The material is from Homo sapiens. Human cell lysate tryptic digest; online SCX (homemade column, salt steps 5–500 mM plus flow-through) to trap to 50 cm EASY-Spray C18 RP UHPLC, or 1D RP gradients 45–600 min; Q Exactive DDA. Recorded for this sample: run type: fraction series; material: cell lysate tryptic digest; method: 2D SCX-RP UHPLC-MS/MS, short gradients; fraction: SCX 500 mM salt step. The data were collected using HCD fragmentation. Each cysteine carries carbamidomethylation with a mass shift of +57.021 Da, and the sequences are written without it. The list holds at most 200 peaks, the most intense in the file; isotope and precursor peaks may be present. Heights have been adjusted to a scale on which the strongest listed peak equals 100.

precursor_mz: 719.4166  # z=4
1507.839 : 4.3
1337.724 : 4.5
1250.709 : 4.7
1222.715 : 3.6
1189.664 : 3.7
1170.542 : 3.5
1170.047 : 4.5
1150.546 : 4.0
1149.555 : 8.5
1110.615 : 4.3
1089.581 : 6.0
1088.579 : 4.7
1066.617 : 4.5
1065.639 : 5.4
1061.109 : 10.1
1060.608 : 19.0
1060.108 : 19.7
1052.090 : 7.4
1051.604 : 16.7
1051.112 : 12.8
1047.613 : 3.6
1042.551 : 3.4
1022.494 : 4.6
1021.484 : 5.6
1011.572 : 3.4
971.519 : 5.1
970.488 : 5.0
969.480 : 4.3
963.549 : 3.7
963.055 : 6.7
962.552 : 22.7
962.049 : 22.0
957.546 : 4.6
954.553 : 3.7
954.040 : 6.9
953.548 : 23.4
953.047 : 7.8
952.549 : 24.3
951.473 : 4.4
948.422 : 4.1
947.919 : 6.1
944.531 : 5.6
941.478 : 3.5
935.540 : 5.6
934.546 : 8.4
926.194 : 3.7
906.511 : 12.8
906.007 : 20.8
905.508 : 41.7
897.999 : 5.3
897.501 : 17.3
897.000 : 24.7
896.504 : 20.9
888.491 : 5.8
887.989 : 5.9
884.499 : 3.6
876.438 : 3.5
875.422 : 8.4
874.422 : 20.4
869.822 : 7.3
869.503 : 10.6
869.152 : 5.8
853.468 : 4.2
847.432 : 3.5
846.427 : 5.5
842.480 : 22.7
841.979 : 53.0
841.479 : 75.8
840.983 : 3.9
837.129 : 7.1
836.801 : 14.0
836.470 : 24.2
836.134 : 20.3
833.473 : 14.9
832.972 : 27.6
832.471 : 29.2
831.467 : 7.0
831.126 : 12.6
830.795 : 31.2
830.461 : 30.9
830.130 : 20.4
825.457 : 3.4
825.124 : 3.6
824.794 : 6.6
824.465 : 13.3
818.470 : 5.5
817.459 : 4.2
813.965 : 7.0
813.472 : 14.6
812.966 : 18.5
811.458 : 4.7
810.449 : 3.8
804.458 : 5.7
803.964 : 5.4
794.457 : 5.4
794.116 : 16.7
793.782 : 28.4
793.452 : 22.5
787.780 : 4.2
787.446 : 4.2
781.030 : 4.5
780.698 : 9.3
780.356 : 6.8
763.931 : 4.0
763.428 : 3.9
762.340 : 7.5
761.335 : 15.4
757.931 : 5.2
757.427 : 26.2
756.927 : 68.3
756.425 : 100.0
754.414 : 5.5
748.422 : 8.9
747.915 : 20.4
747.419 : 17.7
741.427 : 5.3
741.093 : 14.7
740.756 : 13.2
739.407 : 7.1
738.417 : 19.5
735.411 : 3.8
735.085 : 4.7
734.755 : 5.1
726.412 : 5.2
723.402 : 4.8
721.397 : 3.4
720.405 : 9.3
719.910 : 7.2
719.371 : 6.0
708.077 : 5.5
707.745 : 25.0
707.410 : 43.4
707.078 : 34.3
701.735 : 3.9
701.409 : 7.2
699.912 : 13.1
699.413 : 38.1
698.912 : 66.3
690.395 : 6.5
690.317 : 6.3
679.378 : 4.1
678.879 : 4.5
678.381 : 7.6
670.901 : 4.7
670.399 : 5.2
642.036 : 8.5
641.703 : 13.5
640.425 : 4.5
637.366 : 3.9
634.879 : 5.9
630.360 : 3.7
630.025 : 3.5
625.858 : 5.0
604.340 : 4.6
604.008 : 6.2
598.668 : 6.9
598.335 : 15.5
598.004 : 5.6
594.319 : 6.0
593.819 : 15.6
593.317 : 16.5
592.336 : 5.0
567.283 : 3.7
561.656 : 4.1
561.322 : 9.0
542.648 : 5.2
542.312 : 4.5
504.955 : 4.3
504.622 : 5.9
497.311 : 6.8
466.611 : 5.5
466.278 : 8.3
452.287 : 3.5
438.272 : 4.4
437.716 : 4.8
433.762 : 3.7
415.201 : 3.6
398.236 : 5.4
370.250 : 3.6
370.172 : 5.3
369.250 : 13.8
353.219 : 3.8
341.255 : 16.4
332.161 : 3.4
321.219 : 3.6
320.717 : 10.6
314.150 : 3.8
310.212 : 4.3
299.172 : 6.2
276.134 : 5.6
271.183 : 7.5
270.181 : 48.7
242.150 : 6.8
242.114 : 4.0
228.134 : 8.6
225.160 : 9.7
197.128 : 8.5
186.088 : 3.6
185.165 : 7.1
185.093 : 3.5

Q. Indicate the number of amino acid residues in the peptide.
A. The peptide has 27 residues.

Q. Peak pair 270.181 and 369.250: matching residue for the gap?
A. The step is 99.069; valine (V) has residue mass 99.068 and matches it.

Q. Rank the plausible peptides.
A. VGLVQGTTPVLQGLN(+0.98)GAVFRPEVPLRR
Probability: 99%

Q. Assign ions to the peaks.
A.
640.425	y5
320.717	y5++
433.762	y7++
634.879	y10++
670.399	y11++
698.912	y12++
466.278	y12+++
504.622	y13+++
812.966	y14++
542.312	y14+++
841.479	y15++
561.322	y15+++
905.508	y16++
604.008	y16+++
962.049	y17++
641.703	y17+++
1011.572	y18++
1060.108	y19++
707.078	y19+++
740.756	y20+++
1189.664	y22++
793.452	y22+++
836.134	y23+++
869.152	y24+++
270.181	b3
369.250	b4
497.311	b5
756.425	b8
853.468	b9
952.549	b10
1065.639	b11
1250.709	b13
690.395	y12-NH3++
747.419	y13-H2O++
747.915	y13-NH3++
803.964	y14-H2O++
832.471	y15-H2O++
896.504	y16-H2O++
1051.112	y19-H2O++
637.366	b7-H2O
738.417	b8-H2O
739.407	b8-NH3
934.546	b10-H2O
1047.613	b11-H2O
341.255	a4
1222.715	a13
186.088	int(QG)
197.128	int(PV)
228.134	int(VQ)
242.150	int(LQ)
299.172	int(LQG)
310.212	int(PVL)
438.272	int(PVLQ)
271.183	b3 isotope
321.219	y5++ isotope
370.250	b4 isotope
466.611	y12+++ isotope
504.955	y13+++ isotope
542.648	y14+++ isotope
561.656	y15+++ isotope
604.340	y16+++ isotope
642.036	y17+++ isotope
670.901	y11++ isotope
699.413	y12++ isotope
699.912	y12++ 2nd isotope
707.410	y19+++ isotope
707.745	y19+++ 2nd isotope
708.077	y19+++ 3rd isotope
741.093	y20+++ isotope
741.427	y20+++ 2nd isotope
748.422	y13-NH3++ isotope
757.427	b8 isotope
793.782	y22+++ isotope
794.116	y22+++ 2nd isotope
794.457	y22+++ 3rd isotope
813.472	y14++ isotope
832.972	y15-H2O++ isotope
833.473	y15-H2O++ 2nd isotope
836.470	y23+++ isotope
836.801	y23+++ 2nd isotope
837.129	y23+++ 3rd isotope
841.979	y15++ isotope
842.480	y15++ 2nd isotope
897.000	y16-H2O++ isotope
897.501	y16-H2O++ 2nd isotope
897.999	y16-H2O++ 3rd isotope
906.007	y16++ isotope
906.511	y16++ 2nd isotope
953.548	b10 isotope
954.553	b10 2nd isotope
962.552	y17++ isotope
963.055	y17++ 2nd isotope
963.549	y17++ 3rd isotope
1051.604	y19-H2O++ isotope
1060.608	y19++ isotope
1061.109	y19++ 2nd isotope

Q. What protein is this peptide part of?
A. D-3-phosphoglycerate dehydrogenase (PHGDH, O43175), residues 435 to 461.

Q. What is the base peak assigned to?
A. Peak at m/z 756.425, assigned b8: the first 8 residues (VGLVQGTT), charge 1+.